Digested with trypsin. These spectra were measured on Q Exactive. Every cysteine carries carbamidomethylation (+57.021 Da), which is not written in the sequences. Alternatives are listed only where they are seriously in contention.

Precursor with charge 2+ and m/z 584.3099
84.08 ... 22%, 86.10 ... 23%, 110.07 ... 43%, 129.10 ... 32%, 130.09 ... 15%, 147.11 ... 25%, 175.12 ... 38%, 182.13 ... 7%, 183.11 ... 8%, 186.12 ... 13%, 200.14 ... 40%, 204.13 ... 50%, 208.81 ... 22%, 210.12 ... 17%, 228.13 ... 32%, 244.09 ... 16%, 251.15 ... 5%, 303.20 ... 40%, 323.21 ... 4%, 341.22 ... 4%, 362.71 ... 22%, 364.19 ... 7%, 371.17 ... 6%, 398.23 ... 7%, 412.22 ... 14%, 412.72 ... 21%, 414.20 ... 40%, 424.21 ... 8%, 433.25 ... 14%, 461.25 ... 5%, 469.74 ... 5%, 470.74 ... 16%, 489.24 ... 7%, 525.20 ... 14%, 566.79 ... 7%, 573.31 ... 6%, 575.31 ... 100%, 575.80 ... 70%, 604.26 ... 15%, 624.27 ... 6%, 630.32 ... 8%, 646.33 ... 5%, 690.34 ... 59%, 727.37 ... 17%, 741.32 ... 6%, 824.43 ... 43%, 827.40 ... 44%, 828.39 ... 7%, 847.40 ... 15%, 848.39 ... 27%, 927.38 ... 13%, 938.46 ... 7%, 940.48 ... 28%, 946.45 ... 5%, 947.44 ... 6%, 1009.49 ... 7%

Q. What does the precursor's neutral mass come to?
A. Multiplying (m/z − 1.00728) by 2 gives a neutral mass of 1166.605 Da.

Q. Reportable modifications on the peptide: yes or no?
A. Modifications to report: none.

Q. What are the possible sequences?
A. QVIHGQSDVGK - firm

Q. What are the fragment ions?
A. y1 = 147.11, y2 = 204.13, y3 = 303.20, y7 = 690.34, y8 = 827.40, y8^2 = 414.20, y9 = 940.48, y9^2 = 470.74, b2 = 228.13, b3 = 341.22, y1-18 = 129.10, y1-17 = 130.09, y2-18 = 186.12, b2-18 = 210.12, b3-18 = 323.21, b4-17 = 461.25, b6-17 = 646.33, b8-18 = 847.40, b8-17 = 848.39, b8-18^2 = 424.21, a2 = 200.14, parent-18^2 = 575.31, parent-17^2 = 575.80, internal-IH = 251.15, imm. K-17 = 84.08, imm. L/I = 86.10, imm. H = 110.07

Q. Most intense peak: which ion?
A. At m/z 575.31 the ion is parent-18^2, which denotes the whole peptide after loss of water.

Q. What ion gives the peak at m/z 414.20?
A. mz=414.20; ion=y8^2; description=the last 8 residues (HGQSDVGK), charge 2+

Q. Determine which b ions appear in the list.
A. b2 and b3.